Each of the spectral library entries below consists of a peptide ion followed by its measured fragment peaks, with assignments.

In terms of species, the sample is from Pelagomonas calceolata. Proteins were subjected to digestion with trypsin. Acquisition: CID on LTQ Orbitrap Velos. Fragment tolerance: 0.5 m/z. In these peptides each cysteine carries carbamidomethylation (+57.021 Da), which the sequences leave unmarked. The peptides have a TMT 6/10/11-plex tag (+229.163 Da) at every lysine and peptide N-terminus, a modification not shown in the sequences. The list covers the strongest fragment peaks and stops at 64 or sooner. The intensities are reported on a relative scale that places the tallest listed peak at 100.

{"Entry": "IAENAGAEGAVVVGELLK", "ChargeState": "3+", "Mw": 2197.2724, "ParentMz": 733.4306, "ms2": [[230.1, 3], [375.2, 3], [376.3, 46, "y1"], [377.2, 5, "y1+i"], [467.2, 3], [471.4, 3, "y2-H2O"], [475.8, 3], [484.5, 3], [488.2, 3], [489.4, 44, "y2"], [490.4, 6, "y2+i"], [521.8, 7, "b9^2"], [557.4, 28, "b10^2"], [592.9, 4], [593.6, 3], [598.0, 3], [601.2, 3], [602.4, 12, "y3"], [603.5, 3, "y3+i"], [607.0, 44, "b11^2"], [621.2, 3], [637.1, 3], [638.3, 3], [645.0, 4], [647.4, 3], [654.9, 3], [656.0, 26], [656.6, 83, "b12^2"], [673.4, 3], [675.7, 3], [680.6, 3], [684.8, 4], [688.2, 4], [691.7, 8], [693.9, 3], [697.0, 6], [697.9, 3], [700.3, 5], [701.6, 3], [706.0, 12, "b13^2"], [770.6, 3, "y5-H2O"], [788.6, 21, "y5"], [789.8, 9], [798.1, 4], [799.1, 43, "b15^2"], [800.5, 3], [825.4, 3], [827.5, 3], [828.6, 4], [854.4, 3], [855.0, 5], [855.8, 100, "b16^2"], [863.6, 3], [865.9, 3], [887.6, 7, "y6"], [911.7, 16], [912.3, 64, "b17^2"], [924.4, 6], [986.7, 3, "y7"], [1000.6, 4], [1113.6, 5, "b10"], [1212.7, 6, "b11"], [1311.7, 5, "b12"], [1312.6, 3, "b12+i"]]}
Confidence in the match: very strong

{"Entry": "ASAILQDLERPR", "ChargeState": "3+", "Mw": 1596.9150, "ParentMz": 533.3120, "ms2": [[175.1, 11, "y1"], [214.6, 21], [230.2, 27], [254.2, 8, "y2-H2O"], [272.1, 26, "y2"], [317.9, 8], [335.8, 92, "y5^2"], [336.6, 18], [357.2, 7], [373.2, 12], [388.3, 8, "b2"], [393.6, 10], [411.2, 16, "y3-NH3"], [418.1, 16], [428.4, 7, "y3"], [437.0, 23], [458.4, 12], [459.3, 53, "b3"], [460.4, 15, "b3+i"], [461.4, 15], [462.4, 9], [480.4, 9], [481.6, 14], [483.3, 8], [488.4, 11], [496.4, 10], [497.2, 17], [502.0, 9], [504.7, 11], [540.3, 18], [541.5, 9], [544.7, 8], [571.3, 9], [572.4, 100, "b4"], [573.4, 30, "b4+i"], [575.2, 19], [605.9, 11, "y10^2"], [626.6, 13], [627.6, 9], [649.4, 7, "y11^2"], [650.1, 13], [653.5, 15], [654.5, 8], [657.8, 14], [664.3, 37, "b10^2"], [670.5, 11, "y5"], [672.2, 7], [684.8, 9], [685.5, 46, "b5"], [686.5, 13, "b5+i"], [712.4, 23, "b11^2"], [713.3, 14], [718.9, 9], [719.6, 21], [720.7, 75], [721.6, 51], [722.2, 46], [723.1, 28], [768.5, 23, "y6-NH3"], [769.5, 9, "y6-NH3+i"], [785.6, 8], [896.6, 12], [928.6, 28, "b7"], [929.7, 14, "b7+i"]]}
Confidence in the match: very strong